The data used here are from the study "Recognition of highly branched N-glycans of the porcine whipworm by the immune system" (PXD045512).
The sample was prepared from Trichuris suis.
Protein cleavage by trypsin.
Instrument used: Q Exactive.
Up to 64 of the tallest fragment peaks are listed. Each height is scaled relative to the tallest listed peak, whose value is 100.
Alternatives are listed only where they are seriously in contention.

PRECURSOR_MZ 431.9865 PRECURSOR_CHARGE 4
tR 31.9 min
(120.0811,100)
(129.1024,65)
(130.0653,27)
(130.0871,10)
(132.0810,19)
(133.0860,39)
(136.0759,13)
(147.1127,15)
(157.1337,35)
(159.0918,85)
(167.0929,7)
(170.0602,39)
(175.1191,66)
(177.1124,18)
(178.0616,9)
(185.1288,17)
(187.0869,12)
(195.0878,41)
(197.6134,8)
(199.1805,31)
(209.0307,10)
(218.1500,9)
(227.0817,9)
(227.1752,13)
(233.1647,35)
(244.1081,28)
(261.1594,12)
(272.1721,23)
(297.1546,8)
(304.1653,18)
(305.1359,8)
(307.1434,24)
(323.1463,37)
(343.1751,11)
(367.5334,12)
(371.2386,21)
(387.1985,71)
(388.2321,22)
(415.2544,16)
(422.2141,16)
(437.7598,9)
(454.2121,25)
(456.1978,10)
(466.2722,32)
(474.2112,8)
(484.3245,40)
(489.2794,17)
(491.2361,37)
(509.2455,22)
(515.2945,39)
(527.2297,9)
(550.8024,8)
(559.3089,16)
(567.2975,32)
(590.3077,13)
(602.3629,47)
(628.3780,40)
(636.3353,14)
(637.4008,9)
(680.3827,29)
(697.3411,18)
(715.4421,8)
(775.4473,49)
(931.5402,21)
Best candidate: GHQVSVWGVFLKPDR - secure
Modifications: none
Error: +0.6 ppm
Intensity explained: 51%
From protein: glucuronosyltransferase (M513_02687, A0A085MH87)
Residues the ladder does not order: G1-H2, P13-D14
Peak labels: 120.0811: imm. F | 159.0918: imm. W | 387.1985: y3 | 175.1191: y1 | 775.4473: y6 | 195.0878: b2 | 628.3780: y5 | 515.2945: y4 | 491.2361: b5-H2O | 323.1463: b3 | 233.1647: int FL-CO | 466.2722: y8(2+) | 244.1081: int WG | 509.2455: b5 | 931.5402: y8 | 304.1653: int GVF | 559.3089: y9(2+) | 422.2141: b4 | 590.3077: b6-H2O | 261.1594: int FL | 343.1751: int VWG | 437.7598: y7(2+) | 550.8024: y9-NH3(2+) | 305.1359: b3-H2O | 167.0929: a2